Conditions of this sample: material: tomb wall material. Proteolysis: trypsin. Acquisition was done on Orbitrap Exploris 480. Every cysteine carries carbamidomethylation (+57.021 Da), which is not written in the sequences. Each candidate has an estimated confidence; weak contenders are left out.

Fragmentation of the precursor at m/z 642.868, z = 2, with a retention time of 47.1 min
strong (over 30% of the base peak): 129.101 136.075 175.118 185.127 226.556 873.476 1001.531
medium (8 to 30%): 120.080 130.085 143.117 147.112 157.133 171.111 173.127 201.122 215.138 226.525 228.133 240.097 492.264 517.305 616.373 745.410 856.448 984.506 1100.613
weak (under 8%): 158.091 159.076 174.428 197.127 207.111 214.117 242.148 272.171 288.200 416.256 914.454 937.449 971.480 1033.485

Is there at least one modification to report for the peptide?
Nope.

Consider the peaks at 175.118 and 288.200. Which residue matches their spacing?
Between the peaks lies a gap of 113.082, matching leucine or isoleucine (L/I), for which the residue mass is 113.084.

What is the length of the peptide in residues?
Residues: 11.

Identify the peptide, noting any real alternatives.
LAVQQEVTQLR
Confidence: confident, 99%

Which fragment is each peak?
y1: 175.118
y2: 288.200
y3: 416.256
y4: 517.305
y5: 616.373
y6: 745.410
y7: 873.476
y8: 1001.531
y9: 1100.613
b2: 185.127
y1-17: 158.091
y7-17: 856.448
y8-17: 984.506
y8-18^2+: 492.264
a2: 157.133
int(AV-28): 143.117
int(AV): 171.111
int(VT-28): 173.127
int(VT): 201.122
int(VQ): 228.133
int(QL): 242.148

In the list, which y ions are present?
y1, y2, y3, y4, y5, y6, y7, y8 and y9.